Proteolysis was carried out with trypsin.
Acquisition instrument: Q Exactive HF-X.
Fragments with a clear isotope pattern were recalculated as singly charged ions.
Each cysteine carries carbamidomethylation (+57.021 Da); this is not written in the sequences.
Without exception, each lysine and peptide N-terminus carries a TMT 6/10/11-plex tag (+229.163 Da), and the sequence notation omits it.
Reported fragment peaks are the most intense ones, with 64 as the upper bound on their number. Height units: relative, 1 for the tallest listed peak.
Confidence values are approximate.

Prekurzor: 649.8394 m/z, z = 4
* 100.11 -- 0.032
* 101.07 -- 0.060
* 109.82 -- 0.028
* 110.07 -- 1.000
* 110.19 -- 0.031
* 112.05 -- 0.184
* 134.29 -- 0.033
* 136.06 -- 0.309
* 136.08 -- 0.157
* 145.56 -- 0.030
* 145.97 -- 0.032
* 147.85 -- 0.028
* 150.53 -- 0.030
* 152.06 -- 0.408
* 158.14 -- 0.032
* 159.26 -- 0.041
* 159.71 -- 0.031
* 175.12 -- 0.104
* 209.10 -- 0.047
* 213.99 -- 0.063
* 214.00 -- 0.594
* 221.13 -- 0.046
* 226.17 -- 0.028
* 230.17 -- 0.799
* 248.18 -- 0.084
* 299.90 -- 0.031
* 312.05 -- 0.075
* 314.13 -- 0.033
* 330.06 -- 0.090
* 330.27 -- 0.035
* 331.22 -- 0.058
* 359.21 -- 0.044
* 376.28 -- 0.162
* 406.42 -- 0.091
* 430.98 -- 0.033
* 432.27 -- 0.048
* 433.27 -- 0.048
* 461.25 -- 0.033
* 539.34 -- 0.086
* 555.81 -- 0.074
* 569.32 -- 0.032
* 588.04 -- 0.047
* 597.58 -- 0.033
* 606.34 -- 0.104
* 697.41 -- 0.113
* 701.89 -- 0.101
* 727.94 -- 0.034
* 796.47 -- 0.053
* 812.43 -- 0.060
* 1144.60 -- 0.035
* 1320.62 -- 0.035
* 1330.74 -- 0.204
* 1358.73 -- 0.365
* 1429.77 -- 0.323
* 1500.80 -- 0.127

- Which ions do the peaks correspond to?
  y1+ +K = 376.28; y2+ +Y = 539.34; y4+ +GT = 697.41; y5+ +D = 812.43; b1+ +E = 359.21; b6++ = 555.81; b7++ +T = 606.34; b8+ +F = 1358.73; b9+ +A = 1429.77; b10+ +A = 1500.80; a1+ = 331.22; a8+ = 1330.74; imm(H) = 110.07; imm(Y) = 136.08; cleaved tag = 230.17

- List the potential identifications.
  ESSGKYTFAAHM[Oxidation]DGTYK
Est. probability: 99%